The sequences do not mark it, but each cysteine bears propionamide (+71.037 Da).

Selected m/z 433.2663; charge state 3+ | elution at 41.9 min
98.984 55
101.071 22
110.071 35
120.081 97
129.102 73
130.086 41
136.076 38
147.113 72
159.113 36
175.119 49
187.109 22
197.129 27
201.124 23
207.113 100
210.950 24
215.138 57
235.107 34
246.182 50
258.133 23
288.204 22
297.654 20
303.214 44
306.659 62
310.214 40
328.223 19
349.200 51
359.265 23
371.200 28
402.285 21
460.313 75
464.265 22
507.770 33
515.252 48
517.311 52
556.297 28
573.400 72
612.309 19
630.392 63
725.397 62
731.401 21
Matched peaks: {"147.113": "y1 +K", "246.182": "y2 +V", "359.265": "y3 +L", "460.313": "y4 +T", "573.400": "y5 +L", "515.252": "b4", "258.133": "b4++", "612.309": "b5 +P", "306.659": "b5++", "725.397": "b6 +L", "129.102": "y1-H2O", "130.086": "y1-NH3", "297.654": "b5-H2O++", "310.214": "internal LLT-H2O", "328.223": "internal LLT", "101.071": "imm. Q"}
Peptide candidates:
#1 TQREPLLTLVK (confidence 99%)
Mods: none
Calculated mass: 1296.7765 Da
Mass error: +0.4 ppm
Bonds covered: 7 of 10
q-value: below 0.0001
Measured neutral mass: 1296.777 Da

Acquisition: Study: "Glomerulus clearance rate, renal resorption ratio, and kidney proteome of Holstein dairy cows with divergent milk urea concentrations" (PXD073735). Species sampled: Bos taurus. Sample conditions: strain: German Holstein; material: kidney cortex and medulla; medium: total mixed ration, 15% crude protein. Cleaved with trypsin. Instrument = Q Exactive HF.